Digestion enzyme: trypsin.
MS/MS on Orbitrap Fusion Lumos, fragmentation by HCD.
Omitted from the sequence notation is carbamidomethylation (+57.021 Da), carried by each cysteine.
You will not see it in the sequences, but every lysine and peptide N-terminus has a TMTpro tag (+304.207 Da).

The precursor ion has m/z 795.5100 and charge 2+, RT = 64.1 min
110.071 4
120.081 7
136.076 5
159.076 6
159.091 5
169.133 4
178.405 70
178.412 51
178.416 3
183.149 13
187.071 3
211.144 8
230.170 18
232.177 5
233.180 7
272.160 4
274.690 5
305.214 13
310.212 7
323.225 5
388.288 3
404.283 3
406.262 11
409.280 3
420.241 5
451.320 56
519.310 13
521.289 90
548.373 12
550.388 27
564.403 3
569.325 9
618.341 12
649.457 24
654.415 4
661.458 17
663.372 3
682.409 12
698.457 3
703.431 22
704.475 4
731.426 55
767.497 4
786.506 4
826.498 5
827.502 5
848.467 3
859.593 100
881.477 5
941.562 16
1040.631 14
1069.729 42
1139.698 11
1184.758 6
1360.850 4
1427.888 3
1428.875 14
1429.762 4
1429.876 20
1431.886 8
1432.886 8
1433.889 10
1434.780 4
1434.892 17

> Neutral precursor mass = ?
Neutral mass: 1589.005 Da; formula: (m/z − 1.00728) × 2.

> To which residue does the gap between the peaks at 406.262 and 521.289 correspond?
Taking the difference yields 115.027, in agreement with aspartate (D), residue mass 115.027.

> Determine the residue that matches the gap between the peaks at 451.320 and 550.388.
Peak-to-peak difference 99.068; matches valine (V), residue mass 99.068.

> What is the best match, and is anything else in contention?
* TDPIPIVVK (high)

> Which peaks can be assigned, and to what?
{"183.149": "internal PI-CO", "211.144": "internal PI", "305.214": "cleaved tag", "310.212": "internal PIV", "406.262": "b1", "409.280": "internal PIVV", "451.320": "y1", "521.289": "b2", "550.388": "y2", "618.341": "b3", "649.457": "y3", "703.431": "a4", "731.426": "b4", "786.506": "precursor-H2O++", "859.593": "y5", "941.562": "b6", "1040.631": "b7", "1069.729": "y7", "1139.698": "b8", "1184.758": "y8"}

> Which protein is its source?
G patch domain-containing protein 8 (GPATCH8, Q9UKJ3), residues 67 to 75.

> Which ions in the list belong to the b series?
b1, b2, b3, b4, b6, b7 and b8.

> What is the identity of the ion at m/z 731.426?
m/z 731.426 = b4; the first 4 residues (TDPI), charge 1+.

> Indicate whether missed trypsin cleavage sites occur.
None were missed.